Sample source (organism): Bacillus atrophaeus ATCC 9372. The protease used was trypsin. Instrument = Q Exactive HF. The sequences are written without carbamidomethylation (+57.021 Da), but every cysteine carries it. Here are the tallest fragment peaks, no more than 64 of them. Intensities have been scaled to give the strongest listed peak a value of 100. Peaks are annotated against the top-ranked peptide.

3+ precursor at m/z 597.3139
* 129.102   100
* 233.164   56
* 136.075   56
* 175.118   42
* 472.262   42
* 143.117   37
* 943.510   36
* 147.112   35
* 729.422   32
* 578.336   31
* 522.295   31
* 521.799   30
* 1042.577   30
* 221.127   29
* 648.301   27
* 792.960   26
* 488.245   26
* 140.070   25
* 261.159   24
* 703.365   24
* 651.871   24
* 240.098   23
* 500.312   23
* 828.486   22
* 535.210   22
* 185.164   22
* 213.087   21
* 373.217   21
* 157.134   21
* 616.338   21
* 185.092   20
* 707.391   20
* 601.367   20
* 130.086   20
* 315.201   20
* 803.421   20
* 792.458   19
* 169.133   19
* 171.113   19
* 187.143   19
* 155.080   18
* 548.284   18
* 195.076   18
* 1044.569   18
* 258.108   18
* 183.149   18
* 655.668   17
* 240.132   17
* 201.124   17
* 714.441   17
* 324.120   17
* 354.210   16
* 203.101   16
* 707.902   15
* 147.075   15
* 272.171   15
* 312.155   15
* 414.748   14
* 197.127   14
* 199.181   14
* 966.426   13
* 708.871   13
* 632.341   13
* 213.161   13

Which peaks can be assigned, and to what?
m/z 175.118: y1
m/z 272.171: y2
m/z 373.217: y3
m/z 488.245: y4
m/z 616.338: y5
m/z 729.422: y6
m/z 828.486: y7
m/z 414.748: y7^2+
m/z 943.510: y8
m/z 472.262: y8^2+
m/z 1042.577: y9
m/z 521.799: y9^2+
m/z 578.336: y10^2+
m/z 651.871: y11^2+
m/z 707.391: y12-NH3^2+
m/z 213.087: b2-H2O
m/z 203.101: a2
m/z 522.295: y9^2+ isotope

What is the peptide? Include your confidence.
ETEQFIVDVLKDTPR
Confidence: high

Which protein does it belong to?
RNA helicase (BATR1942_21115, A0ABM5M4F1), residues 389 to 403.

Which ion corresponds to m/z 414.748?
Peak at m/z 414.748, assigned y7^2+: the last 7 residues (VLKDTPR), charge 2+.

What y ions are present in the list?
y1, y2, y3, y4, y5, y6, y7, y8, y9, y10 and y11.

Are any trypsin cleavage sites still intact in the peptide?
missed=1; after K11.